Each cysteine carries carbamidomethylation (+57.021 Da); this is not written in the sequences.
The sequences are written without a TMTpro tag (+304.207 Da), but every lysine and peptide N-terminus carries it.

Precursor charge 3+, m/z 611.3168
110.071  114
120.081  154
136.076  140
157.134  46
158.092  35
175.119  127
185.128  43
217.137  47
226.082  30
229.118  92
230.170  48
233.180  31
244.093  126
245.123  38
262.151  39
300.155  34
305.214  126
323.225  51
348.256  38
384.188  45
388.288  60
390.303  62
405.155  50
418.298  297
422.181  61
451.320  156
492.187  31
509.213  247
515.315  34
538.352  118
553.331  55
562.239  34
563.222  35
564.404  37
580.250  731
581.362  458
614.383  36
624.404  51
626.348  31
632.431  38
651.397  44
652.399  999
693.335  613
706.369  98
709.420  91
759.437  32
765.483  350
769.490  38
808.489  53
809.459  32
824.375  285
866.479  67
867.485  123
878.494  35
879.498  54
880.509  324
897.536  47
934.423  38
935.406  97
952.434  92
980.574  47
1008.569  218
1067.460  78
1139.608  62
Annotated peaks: 175.119 y1 +R | 262.151 y2 +S | 422.181 y3 +C | 509.213 y4 +S | 580.250 y5 +A | 693.335 y6 +I | 824.375 y7 +M | 952.434 y8 +Q | 1067.460 y9 +D | 418.298 b1 +L | 581.362 b2 +Y | 652.399 b3 +A | 765.483 b4 +L | 880.509 b5 +D | 1008.569 b6 +Q | 1139.608 b7 +M | 158.092 y1-NH3 | 245.123 y2-NH3 | 405.155 y3-NH3 | 492.187 y4-NH3 | 562.239 y5-H2O | 563.222 y5-NH3 | 934.423 y8-H2O | 935.406 y8-NH3 | 390.303 a1 | 624.404 a3 | 980.574 a6 | 157.134 int AL-CO | 185.128 int AL | 229.118 int LD | 244.093 int DQ | 300.155 int ALD | 136.076 Imm-Y | 305.214 intact tag
Call: LYALDQMIASCSR
Reliability: secure, 99%
Close rivals: -
Molecular formula: C72[13C]7H131N19[15N]2O24S2; Calculated monoisotopic mass: 1830.9293 Da; Precursor mass error: -0.4 ppm; Explained intensity: 77%; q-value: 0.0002; Species: Rattus norvegicus

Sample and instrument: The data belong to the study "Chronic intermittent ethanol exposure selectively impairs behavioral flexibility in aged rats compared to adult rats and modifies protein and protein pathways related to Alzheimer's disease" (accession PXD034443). The sample was obtained from Rattus norvegicus. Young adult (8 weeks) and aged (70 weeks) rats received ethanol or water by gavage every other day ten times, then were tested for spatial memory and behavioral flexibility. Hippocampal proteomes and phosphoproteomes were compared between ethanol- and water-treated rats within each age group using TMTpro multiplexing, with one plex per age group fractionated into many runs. Sample conditions: material: hippocampus; time: aged (70 weeks old at start); tmt mix: ethanol gavage and water gavage rats; fraction: 14. Cleaved with trypsin. Mass spectrometer used: Q Exactive HF.